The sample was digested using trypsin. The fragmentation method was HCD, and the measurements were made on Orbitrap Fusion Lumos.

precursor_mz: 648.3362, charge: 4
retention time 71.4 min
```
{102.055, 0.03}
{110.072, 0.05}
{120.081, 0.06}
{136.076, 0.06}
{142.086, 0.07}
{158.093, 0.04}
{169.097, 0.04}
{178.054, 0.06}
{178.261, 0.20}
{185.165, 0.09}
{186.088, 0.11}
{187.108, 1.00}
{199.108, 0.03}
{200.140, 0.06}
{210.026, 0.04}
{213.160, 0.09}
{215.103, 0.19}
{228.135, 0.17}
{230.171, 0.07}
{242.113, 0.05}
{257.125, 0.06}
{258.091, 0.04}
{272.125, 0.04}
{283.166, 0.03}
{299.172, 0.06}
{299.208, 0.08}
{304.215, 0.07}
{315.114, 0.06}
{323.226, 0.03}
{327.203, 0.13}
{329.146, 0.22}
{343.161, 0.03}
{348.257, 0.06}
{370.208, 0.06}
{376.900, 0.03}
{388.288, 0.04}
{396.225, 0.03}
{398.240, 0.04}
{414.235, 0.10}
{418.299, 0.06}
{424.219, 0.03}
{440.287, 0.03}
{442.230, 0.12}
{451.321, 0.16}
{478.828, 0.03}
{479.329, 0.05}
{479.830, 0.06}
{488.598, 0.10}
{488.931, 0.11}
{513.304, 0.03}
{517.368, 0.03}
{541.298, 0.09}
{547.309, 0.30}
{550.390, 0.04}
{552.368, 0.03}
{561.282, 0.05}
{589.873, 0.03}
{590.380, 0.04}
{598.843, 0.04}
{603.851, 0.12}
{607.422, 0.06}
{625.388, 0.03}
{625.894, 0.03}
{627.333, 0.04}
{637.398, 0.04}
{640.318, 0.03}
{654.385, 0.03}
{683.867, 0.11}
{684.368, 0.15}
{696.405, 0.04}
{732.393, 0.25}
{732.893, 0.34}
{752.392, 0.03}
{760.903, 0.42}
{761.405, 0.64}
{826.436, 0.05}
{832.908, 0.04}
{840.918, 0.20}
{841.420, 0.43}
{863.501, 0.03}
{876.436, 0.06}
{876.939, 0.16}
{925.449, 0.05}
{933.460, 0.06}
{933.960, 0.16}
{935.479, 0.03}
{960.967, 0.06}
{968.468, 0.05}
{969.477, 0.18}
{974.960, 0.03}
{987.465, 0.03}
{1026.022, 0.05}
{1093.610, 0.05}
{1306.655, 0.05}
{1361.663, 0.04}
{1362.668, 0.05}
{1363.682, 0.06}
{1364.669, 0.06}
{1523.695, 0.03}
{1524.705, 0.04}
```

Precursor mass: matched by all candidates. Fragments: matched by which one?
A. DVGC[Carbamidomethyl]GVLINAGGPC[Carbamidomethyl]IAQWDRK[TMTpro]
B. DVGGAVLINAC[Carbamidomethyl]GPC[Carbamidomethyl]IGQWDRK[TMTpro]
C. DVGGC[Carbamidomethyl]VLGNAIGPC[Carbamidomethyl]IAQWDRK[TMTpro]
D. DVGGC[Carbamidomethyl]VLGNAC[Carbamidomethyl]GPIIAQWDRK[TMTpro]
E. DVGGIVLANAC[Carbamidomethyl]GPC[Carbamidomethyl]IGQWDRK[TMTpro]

E - DVGGIVLANAC[Carbamidomethyl]GPC[Carbamidomethyl]IGQWDRK[TMTpro].

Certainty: 99%
Ion assignments: 187.108 is a2, 215.103 is b2, 228.135 is internal GGI, 257.125 is internal ANA, 272.125 is b3, 299.172 is internal LAN, 304.215 is y2++, 315.114 is internal C[Carbamidomethyl]GP, 327.203 is internal VGGI, 329.146 is b4, 370.208 is internal LANA, 398.240 is internal VLAN, 414.235 is a5, 424.219 is b5-H2O, 442.230 is b5, 451.321 is y1, 488.598 is y9+++, 488.931 is y9+++ iso1, 513.304 is a6, 541.298 is b6, 547.309 is y6++, 603.851 is y7++, 607.422 is y2, 654.385 is b7, 683.867 is y8++, 684.368 is y8++ iso1, 732.393 is y9++, 732.893 is y9++ iso1, 752.392 is y10-NH3++, 760.903 is y10++, 761.405 is y10++ iso1, 840.918 is y11++, 876.436 is y12++, 933.460 is y13++, 1093.610 is y6